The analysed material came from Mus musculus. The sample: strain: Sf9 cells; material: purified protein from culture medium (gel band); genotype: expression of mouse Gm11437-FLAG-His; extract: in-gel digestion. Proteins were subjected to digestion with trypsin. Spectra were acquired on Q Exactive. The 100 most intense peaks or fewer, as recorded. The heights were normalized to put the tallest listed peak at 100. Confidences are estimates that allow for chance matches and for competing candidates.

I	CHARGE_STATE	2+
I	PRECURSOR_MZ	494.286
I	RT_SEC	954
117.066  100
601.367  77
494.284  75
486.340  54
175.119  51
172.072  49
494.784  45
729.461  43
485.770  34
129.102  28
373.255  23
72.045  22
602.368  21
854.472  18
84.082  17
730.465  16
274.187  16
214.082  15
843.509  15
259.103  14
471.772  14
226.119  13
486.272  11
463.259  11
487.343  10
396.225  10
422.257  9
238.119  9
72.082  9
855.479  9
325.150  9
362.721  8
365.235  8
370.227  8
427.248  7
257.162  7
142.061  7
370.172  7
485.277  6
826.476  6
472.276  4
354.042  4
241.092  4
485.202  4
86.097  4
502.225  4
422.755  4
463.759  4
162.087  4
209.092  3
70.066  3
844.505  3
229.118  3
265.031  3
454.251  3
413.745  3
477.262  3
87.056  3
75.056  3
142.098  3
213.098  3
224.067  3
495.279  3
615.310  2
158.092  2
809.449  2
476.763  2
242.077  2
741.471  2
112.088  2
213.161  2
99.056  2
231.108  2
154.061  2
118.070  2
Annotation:
72.082	V immonium
84.082	K-NH3 immonium
86.097	L/I immonium
87.056	N immonium
112.088	R-NH3 immonium
117.066	a1
118.070	a1 isotope
158.092	y1-NH3
175.119	y1
213.161	int(LV)
229.118	int(DL)
231.108	a2
241.092	b2-H2O
242.077	b2-NH3
257.162	y2-NH3
259.103	b2
274.187	y2
365.235	y6++
370.172	b3-NH3
373.255	y3
413.745	y7-NH3++
422.257	y7++
422.755	y7++ isotope
485.202	b4-NH3
485.277	prec-H2O++
485.770	prec-NH3++
486.272	prec-NH3++ isotope
486.340	y4
487.343	y4 isotope
494.284	prec++
494.784	prec++ isotope
502.225	b4
601.367	y5
602.368	y5 isotope
615.310	b5
729.461	y6
730.465	y6 isotope
826.476	y7-NH3
843.509	y7
844.505	y7 isotope
Possible identities: {"[+57.0215]-SNKDLVVR": "85%"}
Molecular formula: C41H74N14O14 | Calculated mass: 986.5509 Da | Backbone bonds with an ion: 7 of 7 | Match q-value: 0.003 | Observed mass: 986.557 Da | Stretches of unproven order: none